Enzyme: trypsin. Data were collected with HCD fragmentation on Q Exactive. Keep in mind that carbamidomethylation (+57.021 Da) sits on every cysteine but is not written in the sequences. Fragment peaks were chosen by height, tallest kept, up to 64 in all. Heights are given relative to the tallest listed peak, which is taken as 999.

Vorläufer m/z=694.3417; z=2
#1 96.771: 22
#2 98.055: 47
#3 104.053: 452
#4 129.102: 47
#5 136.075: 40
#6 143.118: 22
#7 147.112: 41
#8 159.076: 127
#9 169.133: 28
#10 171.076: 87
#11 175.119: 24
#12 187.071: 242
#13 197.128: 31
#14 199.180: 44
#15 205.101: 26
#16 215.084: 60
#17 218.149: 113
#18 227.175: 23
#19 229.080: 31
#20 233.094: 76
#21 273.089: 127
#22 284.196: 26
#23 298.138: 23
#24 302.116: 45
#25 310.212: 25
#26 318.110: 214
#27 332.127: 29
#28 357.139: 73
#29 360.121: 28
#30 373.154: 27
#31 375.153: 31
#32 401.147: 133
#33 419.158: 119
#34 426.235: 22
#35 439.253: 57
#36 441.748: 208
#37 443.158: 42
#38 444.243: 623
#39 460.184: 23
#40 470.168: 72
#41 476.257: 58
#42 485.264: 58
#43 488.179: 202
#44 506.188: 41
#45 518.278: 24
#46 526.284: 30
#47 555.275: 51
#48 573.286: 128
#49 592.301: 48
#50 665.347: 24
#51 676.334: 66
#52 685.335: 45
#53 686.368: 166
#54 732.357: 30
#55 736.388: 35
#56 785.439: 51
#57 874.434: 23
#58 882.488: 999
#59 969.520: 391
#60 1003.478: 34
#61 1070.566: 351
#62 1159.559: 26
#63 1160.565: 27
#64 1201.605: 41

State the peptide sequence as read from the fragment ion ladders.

Neutral precursor mass: 1386.669 Da, from m/z 694.3417 at charge 2+.

The y series goes from the C-terminus, and its starting value is water plus a proton (19.018):
y1 147.112: +128.094 = K
y2 218.149: +71.037 = A
y4 444.243: +226.094 = a gap, perhaps E + P
y5 573.286: +129.043 = E
y6 686.368: +113.082 = L/I
y7 785.439: +99.071 = V
y8 882.488: +97.049 = P
y9 969.520: +87.032 = S
y10 1070.566: +101.046 = T
y11 1201.605: +131.039 = M
Taking the last y ion from MH+ leaves 186.07 = a gap, perhaps W, or A + D, or E + G

The b ions, taken from the N-terminus, build up from a proton (1.007):
b? 187.071: +186.064 = a gap, perhaps W, or A + D, or E + G
b? 318.110: +131.039 = M
b? 419.158: +101.048 = T
b? 506.188: +87.030 = S

From these steps alone: (186.064 Da)MTSPVLE(226.094 Da)AK. Mass does not tell L from I, so L stands for either.

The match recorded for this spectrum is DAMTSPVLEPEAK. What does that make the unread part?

186.064 = DA (calculated 186.064)
226.094 = PE (calculated 226.095)
Whole peptide: calculated 1386.670 Da, measured 1386.669.

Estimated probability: 99%
Peak annotations: y8 = 882.488; y4 = 444.243; immonium M = 104.053; y9 = 969.520; y10 = 1070.566; b2 = 187.071; b3 = 318.110; y8++ = 441.748; b5-H2O = 488.179; y6 = 686.368; b4-H2O = 401.147; y5 = 573.286; a2 = 159.076; b4 = 419.158; y2 = 218.149; MT internal = 233.094; MT-H2O internal = 215.084; y9-H2O++ = 476.257; y9++ = 485.264; PVLE internal = 439.253; y5-H2O = 555.275; y7 = 785.439; y11-H2O++ = 592.301; y1-H2O = 129.102; precursor-H2O++ = 685.335; y1 = 147.112; b5 = 506.188; y11 = 1201.605; PV internal = 197.128; PV-CO internal = 169.133; MT-CO internal = 205.101; PVL internal = 310.212; PVLEPE internal = 665.347; PEA internal = 298.138; y4-H2O = 426.235